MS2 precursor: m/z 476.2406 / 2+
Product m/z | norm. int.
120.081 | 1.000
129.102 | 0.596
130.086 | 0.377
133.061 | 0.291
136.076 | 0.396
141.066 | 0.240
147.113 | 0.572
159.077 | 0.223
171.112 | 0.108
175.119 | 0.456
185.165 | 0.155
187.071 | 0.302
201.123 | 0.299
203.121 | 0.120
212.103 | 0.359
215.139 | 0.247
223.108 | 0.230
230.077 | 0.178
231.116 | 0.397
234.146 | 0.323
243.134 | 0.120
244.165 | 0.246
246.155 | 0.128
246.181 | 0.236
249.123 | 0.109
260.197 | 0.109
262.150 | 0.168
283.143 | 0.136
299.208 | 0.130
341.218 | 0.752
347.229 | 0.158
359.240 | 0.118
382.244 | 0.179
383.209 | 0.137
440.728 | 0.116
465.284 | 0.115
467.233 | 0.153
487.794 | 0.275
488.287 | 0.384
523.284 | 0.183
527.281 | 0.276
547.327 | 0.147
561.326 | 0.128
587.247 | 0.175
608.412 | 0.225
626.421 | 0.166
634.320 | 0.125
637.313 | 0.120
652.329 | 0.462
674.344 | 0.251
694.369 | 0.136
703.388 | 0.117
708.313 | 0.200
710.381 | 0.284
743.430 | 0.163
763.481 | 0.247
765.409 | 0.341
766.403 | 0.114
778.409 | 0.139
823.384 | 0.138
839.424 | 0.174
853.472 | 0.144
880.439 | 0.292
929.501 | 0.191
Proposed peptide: unknown

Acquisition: Sampled organism(s): Homo sapiens. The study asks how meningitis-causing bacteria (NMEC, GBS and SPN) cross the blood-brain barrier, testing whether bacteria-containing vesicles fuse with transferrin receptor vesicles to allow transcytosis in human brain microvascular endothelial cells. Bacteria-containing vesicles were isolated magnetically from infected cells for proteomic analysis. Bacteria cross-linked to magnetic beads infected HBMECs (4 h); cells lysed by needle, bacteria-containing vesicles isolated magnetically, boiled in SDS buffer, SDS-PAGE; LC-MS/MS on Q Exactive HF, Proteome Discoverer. The peptides come from proteins digested with trypsin. Precursors were fragmented using HCD; instrument: Q Exactive HF.